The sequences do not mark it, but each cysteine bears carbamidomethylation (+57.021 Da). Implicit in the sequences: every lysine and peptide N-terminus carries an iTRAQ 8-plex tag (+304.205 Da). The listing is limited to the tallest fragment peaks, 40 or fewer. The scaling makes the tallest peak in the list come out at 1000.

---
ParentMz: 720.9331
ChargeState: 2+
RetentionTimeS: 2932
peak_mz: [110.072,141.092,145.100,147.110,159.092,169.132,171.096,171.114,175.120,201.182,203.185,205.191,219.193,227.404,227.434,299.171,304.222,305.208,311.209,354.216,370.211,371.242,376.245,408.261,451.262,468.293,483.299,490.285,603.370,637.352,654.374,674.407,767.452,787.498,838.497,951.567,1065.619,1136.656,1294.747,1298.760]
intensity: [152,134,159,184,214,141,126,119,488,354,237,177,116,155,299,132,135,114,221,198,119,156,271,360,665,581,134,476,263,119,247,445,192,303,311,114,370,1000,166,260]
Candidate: ANIALWPPVR 0.99
Modified residues: only the fixed ones
Formula: C61[13C]7H109N18[15N]O15
Theoretical neutral mass: 1439.8556 Da
Precursor mass error: -2.7 ppm
Matched intensity: 53%
Cleavages seen: 8 of 9
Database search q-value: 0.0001
What each peak is:
mz,ion
175.120,y1
371.242,y3
468.293,y4
654.374,y5
767.452,y6
838.497,y7
951.567,y8
1065.619,y9
376.245,b1
490.285,b2
603.370,b3
674.407,b4
787.498,b5
354.216,y3-NH3
451.262,y4-NH3
637.352,y5-NH3
299.171,internal NIA
159.092,imm(W)

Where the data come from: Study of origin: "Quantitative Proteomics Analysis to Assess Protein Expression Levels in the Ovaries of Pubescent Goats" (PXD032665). Taxonomy: Capra hircus. Peptides were produced with trypsin as the protease. Acquisition instrument: Q Exactive HF.